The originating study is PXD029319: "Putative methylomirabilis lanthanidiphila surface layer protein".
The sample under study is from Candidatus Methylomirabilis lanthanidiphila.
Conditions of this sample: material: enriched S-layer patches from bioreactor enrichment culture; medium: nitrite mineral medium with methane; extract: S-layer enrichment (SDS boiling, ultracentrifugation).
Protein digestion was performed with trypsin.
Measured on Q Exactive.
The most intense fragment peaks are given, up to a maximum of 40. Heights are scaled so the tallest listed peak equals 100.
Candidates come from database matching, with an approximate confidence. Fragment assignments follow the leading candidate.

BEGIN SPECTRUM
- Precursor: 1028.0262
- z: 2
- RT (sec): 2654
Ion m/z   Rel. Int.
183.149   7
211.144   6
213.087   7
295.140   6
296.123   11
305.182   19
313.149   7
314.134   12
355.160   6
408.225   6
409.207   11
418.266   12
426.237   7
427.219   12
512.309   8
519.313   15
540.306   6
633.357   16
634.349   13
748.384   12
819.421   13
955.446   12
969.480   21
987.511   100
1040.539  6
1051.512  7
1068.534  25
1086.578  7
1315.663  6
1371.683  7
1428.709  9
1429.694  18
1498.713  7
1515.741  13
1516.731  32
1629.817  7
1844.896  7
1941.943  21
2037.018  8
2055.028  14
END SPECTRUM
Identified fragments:
305.182  y3 +GTK
418.266  y4 +L
519.313  y5 +T
633.357  y6 +N
748.384  y7 +D
819.421  y8 +A
987.511  y10 +PA
1086.578  y11 +V
1371.683  y15
1428.709  y16 +G
1515.741  y17 +S
1844.896  y20 +N[Deamidated]TL
1941.943  y21 +P
211.144  b2 +LP
427.219  b4 +N[Deamidated]T
540.306  b5 +L
1068.534  b12
1498.713  y17-NH3
409.207  b4-H2O
1051.512  b12-NH3
183.149  a2
512.309  a5
1040.539  a12
2055.028  precursor
213.087  internal PN[Deamidated]
296.123  internal PN[Deamidated]T-H2O
314.134  internal PN[Deamidated]T
355.160  internal PAAD
Putative peptide: LPN[Deamidated]TLSGGGGNVPAADNTLGTK (very low, 35%); alternatively LPNTLSGGGGN[Deamidated]VPAADNTLGTK (very low, 30%); alternatively something unlisted (very low, 35%)
These differ only in where the modification sits.
Measured neutral mass: 2054.038 Da